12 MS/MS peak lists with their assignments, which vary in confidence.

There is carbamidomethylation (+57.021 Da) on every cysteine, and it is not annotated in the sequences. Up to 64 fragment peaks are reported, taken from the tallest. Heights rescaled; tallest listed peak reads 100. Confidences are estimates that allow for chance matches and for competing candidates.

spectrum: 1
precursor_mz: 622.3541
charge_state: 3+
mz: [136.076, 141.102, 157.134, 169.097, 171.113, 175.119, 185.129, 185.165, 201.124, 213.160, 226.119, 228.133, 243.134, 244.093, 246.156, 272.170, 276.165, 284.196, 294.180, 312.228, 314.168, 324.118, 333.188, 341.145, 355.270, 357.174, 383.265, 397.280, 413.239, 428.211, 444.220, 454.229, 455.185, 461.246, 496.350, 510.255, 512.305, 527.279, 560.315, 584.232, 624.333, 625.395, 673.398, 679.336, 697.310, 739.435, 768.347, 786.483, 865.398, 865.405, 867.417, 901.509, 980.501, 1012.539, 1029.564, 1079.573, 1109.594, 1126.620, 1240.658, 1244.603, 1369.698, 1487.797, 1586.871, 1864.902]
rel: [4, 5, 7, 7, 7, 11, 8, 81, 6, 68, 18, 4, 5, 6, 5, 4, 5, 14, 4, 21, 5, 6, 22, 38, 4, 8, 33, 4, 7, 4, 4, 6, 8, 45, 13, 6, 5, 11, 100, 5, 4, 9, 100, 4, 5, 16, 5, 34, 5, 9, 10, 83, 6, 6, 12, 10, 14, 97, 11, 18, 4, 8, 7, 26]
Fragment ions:
175.119	y1
246.156	y2
333.188	y3
461.246	y4
560.315	y5
673.398	y6
786.483	y7
901.509	y8
1029.564	y9
1126.620	y10
1240.658	y11
1369.698	y12
213.160	b2
312.228	b3
383.265	b4
496.350	b5
625.395	b6
739.435	b7
1079.573	b10
444.220	y4-NH3
1012.539	y9-NH3
1109.594	y10-NH3
185.165	a2
355.270	a4
157.134	internal AI-CO
171.113	internal VA
185.129	internal AI
226.119	internal PQ
228.133	internal VQ
243.134	internal IE
244.093	internal EN
284.196	internal IVA
314.168	internal AIE
341.145	internal ENP
357.174	internal IEN
397.280	internal IVAI
413.239	internal VAIE
428.211	internal AIEN
454.229	internal IENP
455.185	internal NPQD
First choice: VIVAIENPQDIIVQSAR (confidence 99%)
Mods: none; Intensity explained: 84%

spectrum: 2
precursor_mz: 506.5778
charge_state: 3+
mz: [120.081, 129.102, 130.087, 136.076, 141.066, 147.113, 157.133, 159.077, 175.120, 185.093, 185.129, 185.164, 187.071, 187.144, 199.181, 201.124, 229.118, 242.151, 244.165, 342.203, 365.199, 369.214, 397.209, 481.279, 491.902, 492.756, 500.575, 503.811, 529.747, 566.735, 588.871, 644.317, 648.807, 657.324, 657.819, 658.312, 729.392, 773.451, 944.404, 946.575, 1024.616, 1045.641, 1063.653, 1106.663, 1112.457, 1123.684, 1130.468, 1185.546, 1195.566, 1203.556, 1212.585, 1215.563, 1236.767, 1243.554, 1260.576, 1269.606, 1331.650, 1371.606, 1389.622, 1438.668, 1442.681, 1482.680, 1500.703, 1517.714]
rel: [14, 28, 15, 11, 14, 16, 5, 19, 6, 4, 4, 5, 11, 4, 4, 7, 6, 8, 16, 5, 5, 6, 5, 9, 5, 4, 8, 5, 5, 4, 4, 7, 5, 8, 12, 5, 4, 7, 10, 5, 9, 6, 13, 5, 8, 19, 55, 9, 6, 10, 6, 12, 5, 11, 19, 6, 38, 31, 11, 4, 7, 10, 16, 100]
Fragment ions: none
First choice: not identified

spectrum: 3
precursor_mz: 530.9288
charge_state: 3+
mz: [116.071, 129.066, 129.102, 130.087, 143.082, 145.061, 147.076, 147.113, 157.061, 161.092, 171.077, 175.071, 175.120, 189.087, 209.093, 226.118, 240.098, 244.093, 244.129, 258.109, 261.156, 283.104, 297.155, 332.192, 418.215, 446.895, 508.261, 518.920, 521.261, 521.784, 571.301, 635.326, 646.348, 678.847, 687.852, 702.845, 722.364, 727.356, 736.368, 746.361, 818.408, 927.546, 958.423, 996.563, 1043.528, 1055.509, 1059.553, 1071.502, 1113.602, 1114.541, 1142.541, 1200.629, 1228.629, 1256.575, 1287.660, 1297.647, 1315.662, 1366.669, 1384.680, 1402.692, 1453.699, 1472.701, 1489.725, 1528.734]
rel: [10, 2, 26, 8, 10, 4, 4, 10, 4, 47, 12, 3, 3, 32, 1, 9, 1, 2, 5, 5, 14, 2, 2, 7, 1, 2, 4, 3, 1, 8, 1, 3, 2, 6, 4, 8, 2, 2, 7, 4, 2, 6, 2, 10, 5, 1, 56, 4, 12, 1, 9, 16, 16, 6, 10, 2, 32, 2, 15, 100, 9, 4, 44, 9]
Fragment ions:
147.113	y1
261.156	y2
332.192	y3
927.546	y8
521.784	y9^2
1113.602	y10
1228.629	y11
1315.662	y12
1402.692	y13
1489.725	y14
189.087	b2
129.102	y1-H2O
130.087	y1-NH3
244.129	y2-NH3
1297.647	y12-H2O
1384.680	y13-H2O
1472.701	y14-NH3
171.077	b2-H2O
258.109	b3-H2O
161.092	a2
147.076	internal SS-CO
157.061	internal SS-H2O
175.071	internal SS
226.118	internal PQ
First choice: TSSSS(fo)ADRPQTLANK (confidence 45%); TSSS(fo)SADRPQTLANK (confidence 40%)
The peaks do not settle the modification site.

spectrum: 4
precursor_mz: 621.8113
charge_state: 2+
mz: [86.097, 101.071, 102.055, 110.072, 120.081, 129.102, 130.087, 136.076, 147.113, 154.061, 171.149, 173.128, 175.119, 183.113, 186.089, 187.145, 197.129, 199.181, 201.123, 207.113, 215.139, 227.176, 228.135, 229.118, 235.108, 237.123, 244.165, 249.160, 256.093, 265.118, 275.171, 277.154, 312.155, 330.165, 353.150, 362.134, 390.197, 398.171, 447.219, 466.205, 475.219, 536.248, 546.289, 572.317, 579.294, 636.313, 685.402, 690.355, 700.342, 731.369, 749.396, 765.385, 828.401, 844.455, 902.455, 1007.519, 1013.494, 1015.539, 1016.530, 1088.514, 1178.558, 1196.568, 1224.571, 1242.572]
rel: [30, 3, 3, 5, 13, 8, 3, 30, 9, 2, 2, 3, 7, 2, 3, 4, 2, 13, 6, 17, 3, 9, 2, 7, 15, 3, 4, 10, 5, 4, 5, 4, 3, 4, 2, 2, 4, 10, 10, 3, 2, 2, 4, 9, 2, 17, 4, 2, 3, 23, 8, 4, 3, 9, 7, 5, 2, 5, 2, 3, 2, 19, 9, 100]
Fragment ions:
175.119	y1
466.205	y4
579.294	y5
636.313	y6
749.396	y7
1013.494	y9
229.118	b2
330.165	b3
572.317	y6-CH4SO
685.402	y7-CH4SO
312.155	b3-H2O
475.219	b4-H2O
201.123	a2
86.097	imm(L/I)
136.076	imm(Y)
First choice: LDTYLGISM(ox)GR selected as M+1 (confidence 95%)
Mods: oxidation on M9; Intensity explained: 26%

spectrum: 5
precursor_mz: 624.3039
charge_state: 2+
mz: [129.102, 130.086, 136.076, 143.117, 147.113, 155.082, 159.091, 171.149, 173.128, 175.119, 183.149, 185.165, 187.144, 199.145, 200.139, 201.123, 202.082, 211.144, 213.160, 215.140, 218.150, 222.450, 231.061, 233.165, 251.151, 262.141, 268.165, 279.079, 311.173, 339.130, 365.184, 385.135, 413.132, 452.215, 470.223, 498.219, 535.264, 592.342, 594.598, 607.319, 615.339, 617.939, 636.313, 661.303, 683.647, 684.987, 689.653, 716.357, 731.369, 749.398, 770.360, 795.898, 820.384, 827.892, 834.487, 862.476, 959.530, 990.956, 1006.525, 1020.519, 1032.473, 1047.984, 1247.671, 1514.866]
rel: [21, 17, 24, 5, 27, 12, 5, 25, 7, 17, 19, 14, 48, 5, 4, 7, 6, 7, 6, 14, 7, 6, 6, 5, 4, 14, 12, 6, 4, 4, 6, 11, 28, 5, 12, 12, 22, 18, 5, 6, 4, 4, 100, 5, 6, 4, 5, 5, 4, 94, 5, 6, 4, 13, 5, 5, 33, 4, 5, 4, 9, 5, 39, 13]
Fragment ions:
175.119	y1
535.264	y4
636.313	y5
749.398	y6
862.476	y7
959.530	y8
231.061	b2
385.135	b4
498.219	b5
470.223	a5
268.165	internal GPI
First choice: DDGPIITSCIR selected as M+1 (confidence 99%)
Mods: only the fixed ones; Intensity explained: 38%

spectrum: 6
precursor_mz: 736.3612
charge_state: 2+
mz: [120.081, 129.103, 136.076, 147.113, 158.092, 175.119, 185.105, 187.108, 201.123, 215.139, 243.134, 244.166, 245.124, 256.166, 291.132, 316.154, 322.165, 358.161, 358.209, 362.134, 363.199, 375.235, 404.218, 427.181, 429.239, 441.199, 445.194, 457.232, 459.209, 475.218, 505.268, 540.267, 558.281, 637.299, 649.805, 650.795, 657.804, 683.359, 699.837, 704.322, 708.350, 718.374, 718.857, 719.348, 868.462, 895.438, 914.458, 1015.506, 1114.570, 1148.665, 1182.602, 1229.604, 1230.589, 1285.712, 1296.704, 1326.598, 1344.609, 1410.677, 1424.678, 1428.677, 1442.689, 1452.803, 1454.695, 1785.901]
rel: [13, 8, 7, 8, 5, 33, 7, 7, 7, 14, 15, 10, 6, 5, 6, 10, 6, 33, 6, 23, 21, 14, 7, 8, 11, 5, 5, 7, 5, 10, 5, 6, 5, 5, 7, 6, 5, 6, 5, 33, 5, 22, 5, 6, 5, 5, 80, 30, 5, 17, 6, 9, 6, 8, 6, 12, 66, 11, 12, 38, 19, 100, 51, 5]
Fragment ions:
175.119	y1
363.199	y3
704.322	y6
914.458	y8
1015.506	y9
1114.570	y10
1229.604	y11
243.134	b2
358.161	b3
457.232	b4
558.281	b5
158.092	y1-NH3
540.267	b5-H2O
215.139	a2
445.194	internal EDVT
First choice: IEDVTPIPT(fo)DSTR (confidence 85%)
Mods: formylation on T9; Intensity explained: 32%

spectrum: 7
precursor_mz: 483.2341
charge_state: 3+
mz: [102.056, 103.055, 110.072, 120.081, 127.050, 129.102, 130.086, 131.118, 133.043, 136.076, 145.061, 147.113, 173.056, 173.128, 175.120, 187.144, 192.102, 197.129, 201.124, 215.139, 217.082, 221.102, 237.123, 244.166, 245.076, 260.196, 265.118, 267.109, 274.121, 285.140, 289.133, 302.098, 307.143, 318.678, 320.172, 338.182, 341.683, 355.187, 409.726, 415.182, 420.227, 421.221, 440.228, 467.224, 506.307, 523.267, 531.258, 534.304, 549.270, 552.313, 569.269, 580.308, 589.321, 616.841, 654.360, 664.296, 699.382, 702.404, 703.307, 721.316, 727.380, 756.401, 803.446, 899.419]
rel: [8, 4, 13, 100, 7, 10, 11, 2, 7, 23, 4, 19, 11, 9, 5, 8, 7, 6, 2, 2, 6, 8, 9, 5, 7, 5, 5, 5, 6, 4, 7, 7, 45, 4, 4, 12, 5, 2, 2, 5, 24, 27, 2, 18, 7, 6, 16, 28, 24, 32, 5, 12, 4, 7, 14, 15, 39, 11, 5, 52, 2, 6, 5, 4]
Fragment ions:
147.113	y1
307.143	y2
420.227	y3
549.270	y4
664.296	y5
721.316	y6
201.124	b2
338.182	b3
467.224	b4
580.308	b5
727.380	b6
899.419	b8
129.102	y1-H2O
130.086	y1-NH3
289.133	y2-H2O
531.258	y4-H2O
703.307	y6-H2O
320.172	b3-H2O
355.187	b6-H2O^2
173.128	a2
552.313	a5
699.382	a6
145.061	internal GD-CO
173.056	internal GD
217.082	internal DE-CO
245.076	internal DE
267.109	internal HT(fo)
274.121	internal LC
302.098	internal GDE
415.182	internal GDEL
102.056	imm(E)
110.072	imm(H)
120.081	imm(F)
133.043	imm(C(cam))
First choice: SLHT(fo)LFGDELCK (confidence 70%)

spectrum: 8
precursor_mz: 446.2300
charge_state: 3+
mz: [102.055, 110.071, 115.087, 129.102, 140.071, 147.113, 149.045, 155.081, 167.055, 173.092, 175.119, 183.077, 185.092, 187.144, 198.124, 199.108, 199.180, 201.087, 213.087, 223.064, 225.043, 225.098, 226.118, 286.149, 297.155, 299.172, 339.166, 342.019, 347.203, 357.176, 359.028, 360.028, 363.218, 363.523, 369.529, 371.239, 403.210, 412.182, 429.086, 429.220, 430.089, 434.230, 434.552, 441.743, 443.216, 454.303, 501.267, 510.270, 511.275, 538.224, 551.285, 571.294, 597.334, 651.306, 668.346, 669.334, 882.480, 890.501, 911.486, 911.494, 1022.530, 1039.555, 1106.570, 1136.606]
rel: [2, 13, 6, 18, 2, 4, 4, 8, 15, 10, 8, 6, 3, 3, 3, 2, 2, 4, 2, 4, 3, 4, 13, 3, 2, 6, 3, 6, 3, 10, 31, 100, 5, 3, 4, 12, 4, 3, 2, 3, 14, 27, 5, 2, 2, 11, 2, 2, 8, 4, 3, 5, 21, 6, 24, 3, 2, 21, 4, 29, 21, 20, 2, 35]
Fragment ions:
175.119	y1
371.239	y3
597.334	y5
299.172	y5^2
363.218	y6^2
911.494	y8
1039.555	y9
1136.606	y10
201.087	b2
1022.530	y9-NH3
511.275	y9-H2O^2
183.077	b2-H2O
102.055	a1
173.092	a2
297.155	internal APQ
412.182	internal PQGE
First choice: EAPQGEKPEPVR (confidence 90%)
Mods: none; Intensity explained: 31%

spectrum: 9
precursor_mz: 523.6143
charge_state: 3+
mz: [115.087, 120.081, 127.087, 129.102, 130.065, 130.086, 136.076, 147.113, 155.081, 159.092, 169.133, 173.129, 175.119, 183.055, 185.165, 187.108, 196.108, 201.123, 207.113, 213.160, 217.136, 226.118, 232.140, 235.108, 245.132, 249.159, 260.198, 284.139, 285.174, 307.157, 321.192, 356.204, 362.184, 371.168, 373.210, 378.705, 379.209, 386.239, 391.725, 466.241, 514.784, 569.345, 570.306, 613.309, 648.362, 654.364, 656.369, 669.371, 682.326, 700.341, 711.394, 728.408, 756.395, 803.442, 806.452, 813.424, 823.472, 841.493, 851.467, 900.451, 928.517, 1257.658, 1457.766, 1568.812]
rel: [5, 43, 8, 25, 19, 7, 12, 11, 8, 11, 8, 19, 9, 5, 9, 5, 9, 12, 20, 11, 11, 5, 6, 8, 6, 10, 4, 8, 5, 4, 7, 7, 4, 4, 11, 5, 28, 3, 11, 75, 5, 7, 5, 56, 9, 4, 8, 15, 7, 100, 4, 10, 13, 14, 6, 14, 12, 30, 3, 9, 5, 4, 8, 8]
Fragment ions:
175.119	y1
232.140	y2
379.209	y3
466.241	y4
613.309	y5
307.157	y5^2
700.341	y6
813.424	y7
900.451	y8
386.239	b3
669.371	b5
378.705	b6^2
362.184	y3-NH3
682.326	y6-H2O
711.394	y12-H2O^2
1568.812	prec
173.129	internal SL-CO
201.123	internal SL
207.113	internal SF-CO
235.108	internal SF
284.139	internal PW
371.168	internal PWS
120.081	imm(F)
159.092	imm(W)
First choice: (fo)-TKKPWSLSFSFGR (confidence 65%); TKK(fo)PWSLSFSFGR (confidence 10%); TK(fo)KPWSLSFSFGR (confidence 10%)
The peaks do not settle the modification site.

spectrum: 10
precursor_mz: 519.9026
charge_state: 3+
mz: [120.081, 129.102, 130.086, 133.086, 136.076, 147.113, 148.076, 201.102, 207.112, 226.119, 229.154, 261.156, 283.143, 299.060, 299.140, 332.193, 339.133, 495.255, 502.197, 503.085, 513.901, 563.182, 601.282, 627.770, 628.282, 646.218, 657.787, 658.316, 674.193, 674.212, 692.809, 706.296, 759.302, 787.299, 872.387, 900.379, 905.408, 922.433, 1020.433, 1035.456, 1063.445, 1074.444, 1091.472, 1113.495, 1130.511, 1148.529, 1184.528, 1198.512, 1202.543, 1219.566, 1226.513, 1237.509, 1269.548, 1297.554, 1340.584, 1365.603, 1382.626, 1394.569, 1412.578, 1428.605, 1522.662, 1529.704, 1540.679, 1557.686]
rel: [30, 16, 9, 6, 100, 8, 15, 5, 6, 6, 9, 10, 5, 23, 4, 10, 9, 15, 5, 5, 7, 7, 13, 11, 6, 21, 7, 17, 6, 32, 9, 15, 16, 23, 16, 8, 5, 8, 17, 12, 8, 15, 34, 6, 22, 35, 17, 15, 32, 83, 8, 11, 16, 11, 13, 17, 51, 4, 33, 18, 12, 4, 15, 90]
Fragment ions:
147.113	y1
261.156	y2
495.255	y4
283.143	b4^2
1063.445	b9
1297.554	b11
706.296	b12^2
129.102	y1-H2O
130.086	y1-NH3
1412.578	y12-NH3
1394.569	b12-NH3
1035.456	a9
1269.548	a11
513.901	prec-H2O^3
1557.686	prec
120.081	imm(F)
First choice: KREIDGNPDFSNK + a calcium ion in place of two protons (+37.947 Da) (site open) (confidence 35%)

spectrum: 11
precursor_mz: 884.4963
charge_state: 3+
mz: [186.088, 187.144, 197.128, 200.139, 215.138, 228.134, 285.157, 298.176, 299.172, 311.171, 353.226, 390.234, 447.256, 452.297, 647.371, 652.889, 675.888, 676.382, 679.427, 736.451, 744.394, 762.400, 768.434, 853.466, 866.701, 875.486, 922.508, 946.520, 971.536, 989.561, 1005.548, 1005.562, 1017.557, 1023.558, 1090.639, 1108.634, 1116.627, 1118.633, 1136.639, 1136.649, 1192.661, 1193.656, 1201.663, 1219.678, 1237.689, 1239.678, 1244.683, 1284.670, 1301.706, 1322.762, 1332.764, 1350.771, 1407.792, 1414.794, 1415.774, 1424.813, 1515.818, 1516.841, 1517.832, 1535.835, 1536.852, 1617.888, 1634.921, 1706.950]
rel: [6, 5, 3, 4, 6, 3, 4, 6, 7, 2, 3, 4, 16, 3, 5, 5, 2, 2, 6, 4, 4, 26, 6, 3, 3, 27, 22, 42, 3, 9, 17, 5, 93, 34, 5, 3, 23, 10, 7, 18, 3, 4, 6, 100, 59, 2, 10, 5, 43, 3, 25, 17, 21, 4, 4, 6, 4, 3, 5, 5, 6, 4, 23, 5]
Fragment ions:
390.234	y4
447.256	y5
647.371	y7
762.400	y8
875.486	y9
946.520	y10
1017.557	y11
1116.627	y12
1244.683	y13
1301.706	y14
1414.794	y15
353.226	b3
452.297	b4
679.427	b6
736.451	b7
922.508	b9
1023.558	b10
1136.639	b11
1237.689	b12
1350.771	b13
675.888	b13^2
1407.792	b14
768.434	b15^2
1634.921	b16
744.394	y8-H2O
1284.670	y14-NH3
1239.678	y26-NH3^2
1005.548	b10-H2O
1118.633	b11-H2O
1219.678	b12-H2O
1332.764	b13-H2O
1517.832	b15-H2O
1617.888	b16-NH3
186.088	internal GQ
187.144	internal TL-CO
197.128	internal PV
200.139	internal NL-CO
215.138	internal TL
228.134	internal NL
285.157	internal NLG
299.172	internal IGQ
First choice: RPVVNLGGETLTIGQVAAIS(fo)TVGGSVK (confidence 90%)
Mods: formylation on S20; Intensity explained: 86%

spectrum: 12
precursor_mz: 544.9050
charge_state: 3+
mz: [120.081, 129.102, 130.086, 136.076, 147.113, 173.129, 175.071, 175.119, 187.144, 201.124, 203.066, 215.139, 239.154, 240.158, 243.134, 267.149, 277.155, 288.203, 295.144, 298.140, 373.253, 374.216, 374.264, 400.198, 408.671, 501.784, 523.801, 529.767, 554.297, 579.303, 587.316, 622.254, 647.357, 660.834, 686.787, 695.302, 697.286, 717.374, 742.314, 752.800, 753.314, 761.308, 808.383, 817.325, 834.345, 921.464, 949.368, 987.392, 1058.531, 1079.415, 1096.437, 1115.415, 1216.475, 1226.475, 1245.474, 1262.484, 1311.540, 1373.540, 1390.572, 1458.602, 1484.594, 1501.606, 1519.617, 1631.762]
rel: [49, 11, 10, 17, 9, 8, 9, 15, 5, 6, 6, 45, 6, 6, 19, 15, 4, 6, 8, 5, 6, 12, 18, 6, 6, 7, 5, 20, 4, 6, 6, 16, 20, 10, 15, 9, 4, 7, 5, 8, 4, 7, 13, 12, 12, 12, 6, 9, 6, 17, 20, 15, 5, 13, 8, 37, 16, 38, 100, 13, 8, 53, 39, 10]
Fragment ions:
147.113	y1
554.297	y4
949.368	y7
1096.437	y8
622.254	y9^2
1390.572	y10
1519.617	y11
243.134	b2
1079.415	b8
129.102	y1-H2O
130.086	y1-NH3
277.155	y2-NH3
1226.475	y9-NH3
1373.540	y10-NH3
686.787	y10-H2O^2
1501.606	y11-H2O
215.139	a2
267.149	internal FF-CO
295.144	internal FF
120.081	imm(F)
136.076	imm(Y)
First choice: LEFFFDQNPYFK + a calcium ion in place of two protons (+37.947 Da) (site open) (confidence 90%)

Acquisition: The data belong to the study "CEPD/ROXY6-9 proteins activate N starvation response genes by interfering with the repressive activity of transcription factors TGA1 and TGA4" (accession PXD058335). Sample origin: Arabidopsis thaliana. The proteins underwent trypsin digestion. Analysis was carried out on Q Exactive HF. Note that fragments of known charge are reported as if singly charged.